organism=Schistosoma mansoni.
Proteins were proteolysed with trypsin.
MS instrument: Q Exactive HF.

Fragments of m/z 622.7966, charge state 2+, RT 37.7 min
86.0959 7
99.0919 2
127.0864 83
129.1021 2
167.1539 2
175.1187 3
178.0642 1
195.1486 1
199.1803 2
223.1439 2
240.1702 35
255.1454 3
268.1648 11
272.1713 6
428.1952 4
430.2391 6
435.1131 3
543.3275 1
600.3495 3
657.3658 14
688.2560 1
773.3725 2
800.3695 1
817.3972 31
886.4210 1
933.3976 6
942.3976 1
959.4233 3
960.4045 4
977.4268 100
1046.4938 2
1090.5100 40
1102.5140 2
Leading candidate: [Carbamidomethyl]-PLC[Carbamidomethyl]C[Carbamidomethyl]GGIGTPR - 70%
Marked peaks:
ion	m/z
y9	977.4268
a1	127.0864
y10	1090.5100
a2	240.1702
y8	817.3972
y7	657.3658
b2	268.1648
imm. L/I	86.0959
y4	430.2391
y2	272.1713
y9-NH3	960.4045
b3	428.1952
y2-NH3	255.1454
y6	600.3495
y9-H2O	959.4233
C[Carbamidomethyl]C[Carbamidomethyl]GG internal	435.1131
y1	175.1187
y8-NH3	800.3695
y5	543.3275